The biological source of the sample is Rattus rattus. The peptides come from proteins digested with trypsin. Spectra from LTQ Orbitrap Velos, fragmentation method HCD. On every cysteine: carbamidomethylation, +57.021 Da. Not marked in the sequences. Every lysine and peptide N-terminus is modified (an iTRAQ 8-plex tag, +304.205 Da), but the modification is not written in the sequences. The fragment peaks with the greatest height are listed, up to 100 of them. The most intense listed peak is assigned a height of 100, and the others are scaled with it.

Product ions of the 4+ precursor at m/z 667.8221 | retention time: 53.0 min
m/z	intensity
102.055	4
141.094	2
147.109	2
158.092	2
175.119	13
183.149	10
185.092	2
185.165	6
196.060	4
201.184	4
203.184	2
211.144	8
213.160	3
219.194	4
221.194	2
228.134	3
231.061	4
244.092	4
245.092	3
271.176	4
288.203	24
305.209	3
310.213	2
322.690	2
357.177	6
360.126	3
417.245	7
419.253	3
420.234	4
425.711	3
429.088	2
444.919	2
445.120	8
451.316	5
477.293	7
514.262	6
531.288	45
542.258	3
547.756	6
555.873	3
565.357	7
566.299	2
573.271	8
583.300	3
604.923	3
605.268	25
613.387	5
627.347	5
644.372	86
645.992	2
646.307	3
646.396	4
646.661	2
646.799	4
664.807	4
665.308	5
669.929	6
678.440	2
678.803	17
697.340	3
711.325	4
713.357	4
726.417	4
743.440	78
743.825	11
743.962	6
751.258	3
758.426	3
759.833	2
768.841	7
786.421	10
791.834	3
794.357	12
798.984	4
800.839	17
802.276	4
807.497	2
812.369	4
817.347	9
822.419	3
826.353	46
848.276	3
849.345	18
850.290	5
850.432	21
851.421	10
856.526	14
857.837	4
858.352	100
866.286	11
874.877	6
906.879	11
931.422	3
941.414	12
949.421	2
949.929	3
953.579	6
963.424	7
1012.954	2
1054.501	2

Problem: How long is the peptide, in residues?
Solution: Length: 19 residues.

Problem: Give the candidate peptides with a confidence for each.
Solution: NM[Oxidation]FHPM[Oxidation]DFEDDPLVLNEIR
Probability: 0.99
Lower-ranked matches: none

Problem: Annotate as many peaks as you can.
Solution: immonium E 102.06, y1-NH3 158.09, y1 175.12, int. PL-CO 183.15, int. LV-CO 185.17, int. PL 211.14, int. LV 213.16, int. LN 228.13, int. DD 231.06, int. NE 244.09, int. PM[Oxidation] 245.09, y2-NH3 271.18, y2 288.20, intact tag 305.21, int. PLV 310.21, y5++ 322.69, int. LNE 357.18, int. PM[Oxidation]D 360.13, y3 417.25, b1 419.25, b4++ 425.71, y8++ 477.29, y4-NH3 514.26, y4 531.29, b6++ 547.76, b7++ 605.27, y5-NH3 627.35, y5 644.37, b8++ 678.80, b3 713.36, y6-NH3 726.42, y6 743.44, int. PM[Oxidation]DFED 751.26, b4-CH4SO 786.42, b10-H2O++ 791.83, b10++ 800.84, b11-H2O++ 849.35, y7 856.53, b11++ 858.35, b12++ 906.88, y8 953.58, b13++ 963.42, b14++ 1012.95